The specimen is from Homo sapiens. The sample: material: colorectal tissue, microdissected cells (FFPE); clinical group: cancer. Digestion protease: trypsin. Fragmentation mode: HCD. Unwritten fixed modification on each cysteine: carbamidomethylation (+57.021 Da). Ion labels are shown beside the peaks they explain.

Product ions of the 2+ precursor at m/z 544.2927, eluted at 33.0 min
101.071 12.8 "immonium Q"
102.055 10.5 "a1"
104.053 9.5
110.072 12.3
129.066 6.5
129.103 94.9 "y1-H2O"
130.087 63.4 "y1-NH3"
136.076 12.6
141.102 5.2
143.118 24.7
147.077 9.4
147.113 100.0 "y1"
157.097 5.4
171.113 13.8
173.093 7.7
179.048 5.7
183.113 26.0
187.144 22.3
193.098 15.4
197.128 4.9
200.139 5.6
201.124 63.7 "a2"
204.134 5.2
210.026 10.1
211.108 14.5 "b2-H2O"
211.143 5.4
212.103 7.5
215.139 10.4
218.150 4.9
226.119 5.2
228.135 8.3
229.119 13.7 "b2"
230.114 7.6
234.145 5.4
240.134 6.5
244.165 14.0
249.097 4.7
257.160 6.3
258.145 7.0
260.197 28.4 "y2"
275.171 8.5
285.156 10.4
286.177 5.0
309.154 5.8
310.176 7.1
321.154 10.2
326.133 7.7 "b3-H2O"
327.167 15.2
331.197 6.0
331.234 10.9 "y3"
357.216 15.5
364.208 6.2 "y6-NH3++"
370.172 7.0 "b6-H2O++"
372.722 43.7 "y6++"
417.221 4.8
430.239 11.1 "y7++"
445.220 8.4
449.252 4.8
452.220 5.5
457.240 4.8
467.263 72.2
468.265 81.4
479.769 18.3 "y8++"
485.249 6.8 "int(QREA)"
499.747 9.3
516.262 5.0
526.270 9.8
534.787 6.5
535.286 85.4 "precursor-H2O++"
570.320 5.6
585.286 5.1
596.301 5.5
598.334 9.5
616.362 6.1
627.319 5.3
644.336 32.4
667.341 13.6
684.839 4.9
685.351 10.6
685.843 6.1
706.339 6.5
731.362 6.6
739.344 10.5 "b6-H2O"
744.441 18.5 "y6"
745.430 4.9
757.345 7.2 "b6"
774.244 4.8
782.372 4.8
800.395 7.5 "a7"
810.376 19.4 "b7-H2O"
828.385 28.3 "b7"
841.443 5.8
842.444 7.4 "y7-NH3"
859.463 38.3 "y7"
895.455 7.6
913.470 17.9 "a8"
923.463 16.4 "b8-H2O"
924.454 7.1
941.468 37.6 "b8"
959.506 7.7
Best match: EVDQREALK (0.99)
Formula: C45H78N14O17 | Protein: Cdc42-interacting protein 4 (TRIP10, Q15642)